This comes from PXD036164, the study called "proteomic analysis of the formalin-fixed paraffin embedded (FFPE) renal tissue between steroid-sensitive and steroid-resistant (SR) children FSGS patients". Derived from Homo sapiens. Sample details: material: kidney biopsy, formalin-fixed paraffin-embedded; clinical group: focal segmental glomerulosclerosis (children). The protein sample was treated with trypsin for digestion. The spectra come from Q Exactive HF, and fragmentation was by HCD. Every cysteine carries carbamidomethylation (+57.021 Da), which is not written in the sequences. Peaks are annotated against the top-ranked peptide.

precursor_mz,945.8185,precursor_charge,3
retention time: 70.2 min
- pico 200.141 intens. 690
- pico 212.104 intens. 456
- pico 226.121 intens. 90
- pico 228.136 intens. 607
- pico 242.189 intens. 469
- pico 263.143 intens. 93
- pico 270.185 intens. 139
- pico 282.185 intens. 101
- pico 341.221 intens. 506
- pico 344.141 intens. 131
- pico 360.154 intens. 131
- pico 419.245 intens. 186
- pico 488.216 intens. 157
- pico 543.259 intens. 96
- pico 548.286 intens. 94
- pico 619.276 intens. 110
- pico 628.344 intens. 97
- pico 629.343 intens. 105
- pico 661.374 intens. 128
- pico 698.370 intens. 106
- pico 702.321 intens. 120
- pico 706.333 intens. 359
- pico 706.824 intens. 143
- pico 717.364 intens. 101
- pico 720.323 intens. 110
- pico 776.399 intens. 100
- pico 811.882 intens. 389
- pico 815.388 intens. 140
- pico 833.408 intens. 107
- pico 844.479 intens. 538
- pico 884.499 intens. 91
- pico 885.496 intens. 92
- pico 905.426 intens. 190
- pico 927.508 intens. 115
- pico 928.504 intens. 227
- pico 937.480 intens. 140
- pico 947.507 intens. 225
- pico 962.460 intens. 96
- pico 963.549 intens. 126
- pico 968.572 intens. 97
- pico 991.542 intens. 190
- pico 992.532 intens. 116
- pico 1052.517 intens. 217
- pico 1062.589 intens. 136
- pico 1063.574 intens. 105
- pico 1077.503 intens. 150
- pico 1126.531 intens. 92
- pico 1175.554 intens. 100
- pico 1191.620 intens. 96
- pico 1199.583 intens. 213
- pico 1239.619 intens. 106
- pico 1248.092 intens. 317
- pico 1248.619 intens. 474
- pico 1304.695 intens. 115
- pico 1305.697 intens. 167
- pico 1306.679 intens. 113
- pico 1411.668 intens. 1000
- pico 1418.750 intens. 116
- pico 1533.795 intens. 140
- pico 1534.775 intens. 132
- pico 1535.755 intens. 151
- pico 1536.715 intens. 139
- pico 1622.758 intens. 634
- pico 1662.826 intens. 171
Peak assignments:
a_2 200.141
b_2 228.136
b_3 341.221
internal PFD 360.154
internal PFDQ 488.216
internal PETK[Methyl]LD 698.370
y_7 844.479
y_8 991.542
y_9 1062.589
y_10 1191.620
y_20 2+ 1199.583
y_21 2+ 1248.092
y_12 1418.750
y_13 1533.795
y_14 1662.826
Rank 1: NLIPFDQMTIEDLNEAFPETK[Methyl]LDK - speculative, 20%; NLIPFDQMTIEDLNEAFPE[Methyl]TKLDK - speculative, 10%; NLIPFDQMTIEDLNEAFPETKLD[Methyl]K - speculative, 5%; another sequence or form - fair, 65%
The doubt is over which residue is modified.
Neutral mass: 2834.434 Da